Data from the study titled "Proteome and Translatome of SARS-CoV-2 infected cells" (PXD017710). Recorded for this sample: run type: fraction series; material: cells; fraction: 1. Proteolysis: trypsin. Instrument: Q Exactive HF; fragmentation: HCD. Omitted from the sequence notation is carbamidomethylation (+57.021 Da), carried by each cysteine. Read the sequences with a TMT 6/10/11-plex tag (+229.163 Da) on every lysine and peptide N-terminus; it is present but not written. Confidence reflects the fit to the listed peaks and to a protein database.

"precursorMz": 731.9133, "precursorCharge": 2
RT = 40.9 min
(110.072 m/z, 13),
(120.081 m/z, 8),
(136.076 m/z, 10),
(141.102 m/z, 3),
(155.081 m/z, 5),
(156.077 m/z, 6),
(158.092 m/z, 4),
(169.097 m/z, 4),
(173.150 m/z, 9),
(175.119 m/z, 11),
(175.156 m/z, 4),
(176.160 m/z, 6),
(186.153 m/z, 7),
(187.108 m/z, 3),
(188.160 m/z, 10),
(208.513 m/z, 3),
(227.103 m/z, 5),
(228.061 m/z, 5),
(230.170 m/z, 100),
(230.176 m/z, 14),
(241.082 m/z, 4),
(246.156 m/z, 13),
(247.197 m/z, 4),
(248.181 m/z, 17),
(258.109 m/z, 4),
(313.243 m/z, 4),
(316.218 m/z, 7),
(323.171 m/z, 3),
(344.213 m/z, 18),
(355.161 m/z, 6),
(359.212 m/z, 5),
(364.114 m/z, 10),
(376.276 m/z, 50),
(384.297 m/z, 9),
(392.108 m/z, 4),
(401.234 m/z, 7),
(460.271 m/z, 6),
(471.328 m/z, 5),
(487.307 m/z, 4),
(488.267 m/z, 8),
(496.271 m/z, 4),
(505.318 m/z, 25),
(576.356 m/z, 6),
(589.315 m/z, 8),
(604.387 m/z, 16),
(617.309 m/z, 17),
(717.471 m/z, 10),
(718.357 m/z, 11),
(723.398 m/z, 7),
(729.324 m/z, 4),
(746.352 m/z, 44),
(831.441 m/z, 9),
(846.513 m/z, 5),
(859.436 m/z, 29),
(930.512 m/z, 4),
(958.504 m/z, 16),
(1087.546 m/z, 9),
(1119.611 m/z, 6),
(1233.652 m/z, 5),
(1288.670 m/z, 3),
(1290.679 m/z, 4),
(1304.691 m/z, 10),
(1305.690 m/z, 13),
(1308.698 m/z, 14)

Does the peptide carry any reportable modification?
Nope.

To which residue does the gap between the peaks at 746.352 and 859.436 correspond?
Measured gap 113.084 versus residue mass 113.084: a match to leucine or isoleucine (L/I).

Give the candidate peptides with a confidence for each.
NGSEELVEK
How sure: almost certain

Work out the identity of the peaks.
- intact tag, 230.170
- a1, 316.218
- b1, 344.213
- y1, 376.276
- b2, 401.234
- a3, 460.271
- y2-H2O, 487.307
- b3, 488.267
- y2, 505.318
- a4, 589.315
- y3, 604.387
- b4, 617.309
- y4, 717.471
- a5, 718.357
- precursor-NH3^2, 723.398
- b5-NH3, 729.324
- b5, 746.352
- a6, 831.441
- y5, 846.513
- b6, 859.436
- a7, 930.512
- b7, 958.504
- b8, 1087.546
- y8, 1119.611

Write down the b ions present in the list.
b1, b2, b3, b4, b5, b6, b7 and b8.

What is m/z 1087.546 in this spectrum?
mz=1087.546; ion=b8; description=the first 8 residues (NGSEELVE), charge 1+

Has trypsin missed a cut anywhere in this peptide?
No missed cleavages.